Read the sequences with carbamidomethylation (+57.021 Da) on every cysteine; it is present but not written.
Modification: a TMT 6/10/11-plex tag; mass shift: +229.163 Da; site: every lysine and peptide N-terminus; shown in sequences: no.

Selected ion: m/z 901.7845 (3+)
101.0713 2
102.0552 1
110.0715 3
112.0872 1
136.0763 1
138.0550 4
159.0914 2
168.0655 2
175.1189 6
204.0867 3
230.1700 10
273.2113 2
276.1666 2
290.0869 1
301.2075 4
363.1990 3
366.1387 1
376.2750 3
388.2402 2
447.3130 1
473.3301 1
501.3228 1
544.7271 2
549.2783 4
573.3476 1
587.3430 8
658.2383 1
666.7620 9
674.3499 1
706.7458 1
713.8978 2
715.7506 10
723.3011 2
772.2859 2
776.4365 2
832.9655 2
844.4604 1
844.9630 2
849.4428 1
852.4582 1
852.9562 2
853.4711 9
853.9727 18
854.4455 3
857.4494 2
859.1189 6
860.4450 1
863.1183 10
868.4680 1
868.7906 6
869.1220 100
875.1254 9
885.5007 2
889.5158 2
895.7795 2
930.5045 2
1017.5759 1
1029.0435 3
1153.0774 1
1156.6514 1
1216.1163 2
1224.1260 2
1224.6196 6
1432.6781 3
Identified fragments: 101.0713 -> Imm-Q, 112.0872 -> Imm-R-NH3, 159.0914 -> Imm-W, 175.1189 -> y1+, 230.1700 -> tag ion, 273.2113 -> a1+, 276.1666 -> y2+, 301.2075 -> b1+, 363.1990 -> y3+, 388.2402 -> b2+, 473.3301 -> a3+, 501.3228 -> b3+, 549.2783 -> y4+, 587.3430 -> b9++, 713.8978 -> b12-H2O++, 776.4365 -> b6+, 869.1220 -> precursor-H3PO4+++, 889.5158 -> b7+, 895.7795 -> precursor-H2O+++, 930.5045 -> b16++, 1017.5759 -> b8+, 1029.0435 -> b18-H3PO4++, 1153.0774 -> y21-H3PO4++, 1156.6514 -> b9-NH3+, 1216.1163 -> b21-H3PO4++, 1432.6781 -> y13-H3PO4+
Candidates, best first:
#1 ASLSSTLQRPSSLSSQQS[Phospho]WSTR (prob. 0.45)
#2 ASLSSTLQRPSS[Phospho]LSSQQSWSTR (prob. 0.25)
#3 ASLSSTLQRPS[Phospho]SLSSQQSWSTR (prob. 0.15)
#4 ASLSSTLQRPSSLSS[Phospho]QQSWSTR (prob. 0.05)
The peaks do not settle the modification site.
Protein match: LIM domain only 7 (Lmo7, A0AAQ4VMW3)
Position in protein: 860-881

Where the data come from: Sample origin: Mus musculus. The study maps protein phosphorylation in mouse liver at day 5 after partial hepatectomy, the termination phase of liver regeneration. It compares this with control liver. Samples were TMT-labelled and pooled, fractionated by high-pH reverse-phase chromatography, and phosphopeptides were enriched before LC-MS/MS. Conditions of this sample: material: liver; extract: phosphopeptides (IMAC enrichment). Protease for the digest: trypsin. Instrument = Q Exactive Plus; fragmentation = HCD.